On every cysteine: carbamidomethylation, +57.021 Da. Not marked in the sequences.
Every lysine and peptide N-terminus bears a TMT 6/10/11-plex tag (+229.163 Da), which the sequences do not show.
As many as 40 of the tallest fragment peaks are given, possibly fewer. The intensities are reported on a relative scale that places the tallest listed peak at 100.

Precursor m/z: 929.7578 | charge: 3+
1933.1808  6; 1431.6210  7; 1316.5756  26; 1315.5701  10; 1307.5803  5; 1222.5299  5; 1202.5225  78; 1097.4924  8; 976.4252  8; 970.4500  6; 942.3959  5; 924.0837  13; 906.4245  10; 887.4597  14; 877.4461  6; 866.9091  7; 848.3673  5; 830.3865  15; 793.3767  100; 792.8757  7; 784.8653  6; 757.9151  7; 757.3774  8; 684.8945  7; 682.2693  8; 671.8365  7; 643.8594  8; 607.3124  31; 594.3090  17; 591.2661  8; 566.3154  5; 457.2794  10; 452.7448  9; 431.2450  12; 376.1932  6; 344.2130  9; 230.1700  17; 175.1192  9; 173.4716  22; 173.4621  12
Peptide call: NSYPGRPPDEQDPEQQEQCQR, secure
Elemental formula: C111[13C]4H176N35[15N]O43S; Precursor mass error: -0.1 ppm; Bonds covered: 11 of 20; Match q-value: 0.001; Observed mass: 2786.252 Da
Peaks accounted for:
ion	m/z
y1	175.1192
y4	591.2661
y6	848.3673
y7	976.4252
y9	1202.5225
y15^2	942.3959
y18^2	1097.4924
y20^2	1222.5299
b1	344.2130
b2	431.2450
b3	594.3090
b6^2	452.7448
b9^2	607.3124
b10^2	671.8365
b12^2	793.3767
b14^2	906.4245
b15^2	970.4500
b6-NH3	887.4597
b12-NH3^2	784.8653
a3	566.3154
precursor-NH3^3	924.0837
PPDEQD internal	682.2693
whole tag	230.1700

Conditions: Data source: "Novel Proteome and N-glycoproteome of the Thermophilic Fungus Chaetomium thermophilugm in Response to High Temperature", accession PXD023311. The sample comes from Thermochaetoides thermophila. Experimental condition: strain: CGMCC 3.17990; material: mycelium; medium: CCM medium; time: 3 days growth; temperature: 30, 50 and 55 °C mixed in one TMT set; fraction: 3. Protease for the digest: trypsin. Spectra from Q Exactive Plus, fragmentation method HCD.